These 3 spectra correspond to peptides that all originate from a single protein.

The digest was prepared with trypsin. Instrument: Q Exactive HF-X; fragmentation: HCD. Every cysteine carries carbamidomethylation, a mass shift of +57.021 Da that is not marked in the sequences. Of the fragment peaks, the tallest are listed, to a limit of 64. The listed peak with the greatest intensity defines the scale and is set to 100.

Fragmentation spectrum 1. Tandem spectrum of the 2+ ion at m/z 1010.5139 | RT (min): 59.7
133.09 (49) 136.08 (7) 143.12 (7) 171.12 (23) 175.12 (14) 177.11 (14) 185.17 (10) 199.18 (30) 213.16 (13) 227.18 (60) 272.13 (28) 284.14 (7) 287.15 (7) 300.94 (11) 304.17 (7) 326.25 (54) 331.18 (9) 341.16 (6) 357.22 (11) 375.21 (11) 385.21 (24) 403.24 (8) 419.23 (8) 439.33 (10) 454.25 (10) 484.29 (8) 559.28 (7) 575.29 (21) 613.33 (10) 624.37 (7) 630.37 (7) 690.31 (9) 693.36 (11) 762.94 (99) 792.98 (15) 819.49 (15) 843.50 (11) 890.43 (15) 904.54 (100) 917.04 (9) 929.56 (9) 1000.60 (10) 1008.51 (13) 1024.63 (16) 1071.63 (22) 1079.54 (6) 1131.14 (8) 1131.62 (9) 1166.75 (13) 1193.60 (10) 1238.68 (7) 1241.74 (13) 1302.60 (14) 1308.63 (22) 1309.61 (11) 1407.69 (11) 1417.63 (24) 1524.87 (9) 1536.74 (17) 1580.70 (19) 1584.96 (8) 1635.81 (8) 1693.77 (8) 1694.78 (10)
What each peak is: 272.13 b3; 385.21 b4; 1308.63 y11; 1536.74 y13; 175.12 y1; 1008.51 y8; 1407.69 y12; 693.36 y5; 357.22 a4; 1193.60 y10; 613.33 b6; 484.29 b5; 1635.81 y14; 304.17 y2; 1079.54 y9
Peptide matches:
  DVGLVEVDNASEVFLEER (confidence 99%)

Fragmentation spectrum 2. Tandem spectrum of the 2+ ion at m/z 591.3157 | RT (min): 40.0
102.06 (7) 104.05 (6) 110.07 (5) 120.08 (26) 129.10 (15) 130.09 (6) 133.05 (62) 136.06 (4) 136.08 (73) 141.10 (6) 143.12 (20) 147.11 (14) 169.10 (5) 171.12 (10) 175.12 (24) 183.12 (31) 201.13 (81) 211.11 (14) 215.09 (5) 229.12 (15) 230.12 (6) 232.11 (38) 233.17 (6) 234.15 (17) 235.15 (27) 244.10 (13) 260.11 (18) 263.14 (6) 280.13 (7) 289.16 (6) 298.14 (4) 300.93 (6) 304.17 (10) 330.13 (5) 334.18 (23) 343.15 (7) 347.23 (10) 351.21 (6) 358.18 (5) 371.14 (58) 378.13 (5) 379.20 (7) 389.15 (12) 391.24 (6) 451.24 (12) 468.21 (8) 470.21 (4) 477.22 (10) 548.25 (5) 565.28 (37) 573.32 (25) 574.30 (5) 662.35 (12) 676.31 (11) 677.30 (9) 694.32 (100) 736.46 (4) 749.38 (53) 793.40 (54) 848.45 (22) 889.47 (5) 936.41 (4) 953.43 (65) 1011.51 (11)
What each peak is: 136.08 immonium Y; 749.38 y7; 334.18 b3; 848.45 y8; 143.12 a2; 129.10 y1-18; 147.11 y1; 662.35 y6; 1011.51 y9; 347.23 y3; 171.12 b2; 102.06 immonium E; 130.09 y1-17
Peptide matches:
  GLYVSGEESIK (confidence 98%)
Looks chimeric with: EVCVENFER/2 at m/z 591.28, with 175.12 y1; 229.12 b2; 304.17 y2; 389.15 b3; 451.24 y3; 565.28 y4; 694.32 y5; 793.40 y6; 953.43 y7

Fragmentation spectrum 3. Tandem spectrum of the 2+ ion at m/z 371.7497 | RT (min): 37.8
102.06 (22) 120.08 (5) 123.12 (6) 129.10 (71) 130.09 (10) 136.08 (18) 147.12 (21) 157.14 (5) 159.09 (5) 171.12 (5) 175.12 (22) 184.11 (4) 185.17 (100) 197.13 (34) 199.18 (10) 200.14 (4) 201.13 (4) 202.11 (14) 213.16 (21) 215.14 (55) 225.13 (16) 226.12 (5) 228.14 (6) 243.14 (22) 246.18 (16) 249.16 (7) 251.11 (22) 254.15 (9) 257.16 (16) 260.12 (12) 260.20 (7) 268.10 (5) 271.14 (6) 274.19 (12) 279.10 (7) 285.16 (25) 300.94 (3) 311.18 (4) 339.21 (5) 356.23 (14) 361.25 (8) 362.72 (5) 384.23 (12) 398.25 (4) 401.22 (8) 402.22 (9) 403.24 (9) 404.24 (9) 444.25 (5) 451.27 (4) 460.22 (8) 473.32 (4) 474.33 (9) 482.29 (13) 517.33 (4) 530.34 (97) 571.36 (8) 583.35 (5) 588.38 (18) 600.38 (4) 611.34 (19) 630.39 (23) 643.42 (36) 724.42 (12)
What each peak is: 185.17 a2; 530.34 y6; 129.10 y1-18; 643.42 y7; 285.16 LGGG internal; 147.12 y1; 213.16 b2; 246.18 y2; 356.23 a5; 384.23 b5; 130.09 y1-17; 228.14 LGG internal; 473.32 y5
Peptide matches:
  VLGGGLVK (confidence 99%)

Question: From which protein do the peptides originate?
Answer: DNA repair protein RadA (radA, A0A1D2KGY7, Brochothrix thermosphacta).

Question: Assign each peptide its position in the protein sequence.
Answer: VLGGGLVK (85-92), GLYVSGEESIK (124-134), DVGLVEVDNASEVFLEER (273-290).

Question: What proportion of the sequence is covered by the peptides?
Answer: 8% of the protein: 37 of 461 residues.